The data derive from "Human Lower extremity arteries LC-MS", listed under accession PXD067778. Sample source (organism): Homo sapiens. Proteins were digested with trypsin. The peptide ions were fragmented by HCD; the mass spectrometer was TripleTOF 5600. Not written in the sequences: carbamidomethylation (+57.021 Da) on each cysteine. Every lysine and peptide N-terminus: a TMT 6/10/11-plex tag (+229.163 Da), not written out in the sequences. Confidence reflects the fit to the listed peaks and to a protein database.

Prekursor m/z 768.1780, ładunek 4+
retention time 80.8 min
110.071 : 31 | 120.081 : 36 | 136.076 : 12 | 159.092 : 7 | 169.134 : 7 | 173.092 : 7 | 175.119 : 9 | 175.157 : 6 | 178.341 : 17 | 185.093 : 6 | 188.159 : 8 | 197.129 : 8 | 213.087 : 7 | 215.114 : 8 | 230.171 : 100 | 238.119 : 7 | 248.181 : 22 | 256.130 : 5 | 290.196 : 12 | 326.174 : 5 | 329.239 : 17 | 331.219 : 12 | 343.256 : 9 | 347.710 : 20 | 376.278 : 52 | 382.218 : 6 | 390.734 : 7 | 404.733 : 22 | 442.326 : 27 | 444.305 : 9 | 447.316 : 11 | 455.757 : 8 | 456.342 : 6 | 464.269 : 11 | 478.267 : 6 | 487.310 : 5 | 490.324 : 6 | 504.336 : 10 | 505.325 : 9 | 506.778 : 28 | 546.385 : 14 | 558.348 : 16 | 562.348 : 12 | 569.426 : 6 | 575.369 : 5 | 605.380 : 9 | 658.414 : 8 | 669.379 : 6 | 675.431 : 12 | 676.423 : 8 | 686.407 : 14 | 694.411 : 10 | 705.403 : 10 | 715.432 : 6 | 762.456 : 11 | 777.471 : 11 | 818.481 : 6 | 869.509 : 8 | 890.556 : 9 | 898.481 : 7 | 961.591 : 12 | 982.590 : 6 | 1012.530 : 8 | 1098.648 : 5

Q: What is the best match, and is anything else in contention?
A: VIHDNFGIVEGLM(+15.99)TTVHAITATQK
Estimated probability: 99%

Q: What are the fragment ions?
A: tag ion at 230.17 | y1 at 376.28 | Imm-F at 120.08 | Imm-H at 110.07 | b7 2+ at 506.78 | b2 at 442.33 | b5 2+ at 404.73 | b4 2+ at 347.71 | b1 at 329.24 | b3 2+ at 290.20 | y7 at 961.59 | y5 at 777.47 | y2 at 504.34 | b4 at 694.41 | y3 at 605.38 | y6 at 890.56 | y4 at 676.42 | y4-H2O at 658.41 | int. TA at 173.09 | b6 2+ at 478.27 | y8 at 1098.65 | y2-NH3 at 487.31

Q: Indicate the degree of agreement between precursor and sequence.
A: That is an error of +3.1 ppm, since the calculated m/z is 768.1756.